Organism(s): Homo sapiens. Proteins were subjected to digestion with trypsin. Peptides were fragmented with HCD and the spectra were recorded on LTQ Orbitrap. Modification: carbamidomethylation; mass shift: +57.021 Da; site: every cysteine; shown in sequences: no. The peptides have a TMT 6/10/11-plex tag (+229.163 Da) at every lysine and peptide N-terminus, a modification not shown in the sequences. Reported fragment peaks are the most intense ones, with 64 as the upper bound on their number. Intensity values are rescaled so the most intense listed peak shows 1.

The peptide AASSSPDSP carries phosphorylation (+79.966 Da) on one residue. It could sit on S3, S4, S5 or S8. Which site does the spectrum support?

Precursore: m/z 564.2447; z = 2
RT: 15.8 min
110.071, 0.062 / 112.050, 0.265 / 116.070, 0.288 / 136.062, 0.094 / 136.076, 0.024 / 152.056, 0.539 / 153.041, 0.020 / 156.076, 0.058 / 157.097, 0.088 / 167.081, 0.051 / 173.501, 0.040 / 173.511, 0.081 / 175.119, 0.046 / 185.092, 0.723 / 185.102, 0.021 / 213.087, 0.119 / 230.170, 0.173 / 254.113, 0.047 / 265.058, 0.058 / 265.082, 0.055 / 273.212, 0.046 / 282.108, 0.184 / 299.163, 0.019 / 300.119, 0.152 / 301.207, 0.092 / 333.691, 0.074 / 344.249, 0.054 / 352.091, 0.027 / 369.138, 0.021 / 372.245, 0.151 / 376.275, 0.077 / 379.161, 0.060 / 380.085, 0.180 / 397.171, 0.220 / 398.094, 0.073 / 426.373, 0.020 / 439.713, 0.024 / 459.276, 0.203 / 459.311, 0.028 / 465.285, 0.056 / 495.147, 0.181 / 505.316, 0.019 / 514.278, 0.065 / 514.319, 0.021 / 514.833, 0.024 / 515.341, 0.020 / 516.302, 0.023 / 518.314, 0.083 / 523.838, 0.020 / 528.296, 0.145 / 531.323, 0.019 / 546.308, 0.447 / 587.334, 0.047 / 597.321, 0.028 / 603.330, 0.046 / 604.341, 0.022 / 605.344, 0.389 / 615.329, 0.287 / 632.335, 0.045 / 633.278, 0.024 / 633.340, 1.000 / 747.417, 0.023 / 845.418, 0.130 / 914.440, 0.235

The modification is located at S8, i.e. AASSSPDS[Phospho]P. The ions y_4 at 495.147, b_5 at 633.340 and b_7 at 845.418 fit S8 and not S5. Ion evidence (y_4 at 495.147, b_4 at 546.308 and b_5 at 633.340) fits S8, not S4. Checked against b_3 at 459.276, b_4 at 546.308 and b_5 at 633.340: S8 fits, no fit for S3.

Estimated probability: 99%
Annotation: y_1 116.070 | y_3 398.094 | y_4 495.147 | b_1 301.207 | b_2 372.245 | b_3 459.276 | b_4 546.308 | b_5 633.340 | b_7 845.418 | y_2-H3PO4 185.092 | y_2-H2O 265.058 | y_3-H3PO4 300.119 | y_3-H2O 380.085 | y_4-H3PO4 397.171 | b_4-H2O 528.296 | b_5-H2O 615.329 | b_8-H3PO4 914.440 | a_1 273.212 | a_2 344.249 | a_4 518.314 | a_5 605.344 | PD internal 213.087 | tag ion 230.170